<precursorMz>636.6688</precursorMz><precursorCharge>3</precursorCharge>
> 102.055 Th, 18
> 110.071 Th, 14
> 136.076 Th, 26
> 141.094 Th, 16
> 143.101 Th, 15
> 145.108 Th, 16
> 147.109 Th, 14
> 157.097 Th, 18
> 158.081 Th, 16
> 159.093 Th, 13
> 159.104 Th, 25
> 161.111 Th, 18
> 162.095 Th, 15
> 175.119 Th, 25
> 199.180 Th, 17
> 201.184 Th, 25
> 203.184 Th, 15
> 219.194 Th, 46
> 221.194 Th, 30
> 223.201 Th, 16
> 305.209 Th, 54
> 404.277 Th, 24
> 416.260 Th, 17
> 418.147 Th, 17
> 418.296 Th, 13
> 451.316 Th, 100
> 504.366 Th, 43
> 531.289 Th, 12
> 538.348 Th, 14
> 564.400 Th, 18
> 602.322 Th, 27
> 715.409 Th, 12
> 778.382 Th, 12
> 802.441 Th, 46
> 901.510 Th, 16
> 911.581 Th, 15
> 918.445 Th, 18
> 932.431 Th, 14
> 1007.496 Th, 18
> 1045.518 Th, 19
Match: (+304.21)-VGDDSASAVSIADLGAR - confident
Theoretical neutral mass: 1906.9903 Da
Precursor mass error: -3.0 ppm
Matched intensity: 25%
Bonds covered: 9 of 16
From protein: Phosphomannomutase (PTTT1_LOCUS23177, A0A8J9S734)
Precursor neutral mass: 1906.985 Da
Residues the ladder does not order: G2-S5, A6-A8, L14-A16
Ions assigned: 802.441: y8, 602.322: y6, 175.119: y1, 404.277: b1, 1007.496: b8, 918.445: b7-H2O, 416.260: y4, 901.510: y9, 715.409: y7, 531.289: y5, 778.382: b5

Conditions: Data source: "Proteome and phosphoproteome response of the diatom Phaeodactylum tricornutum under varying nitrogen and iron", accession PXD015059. This sample is of Phaeodactylum tricornutum origin. The sample: material: cells. Digest: trypsin. The experiment used LTQ Orbitrap Velos as its mass spectrometer.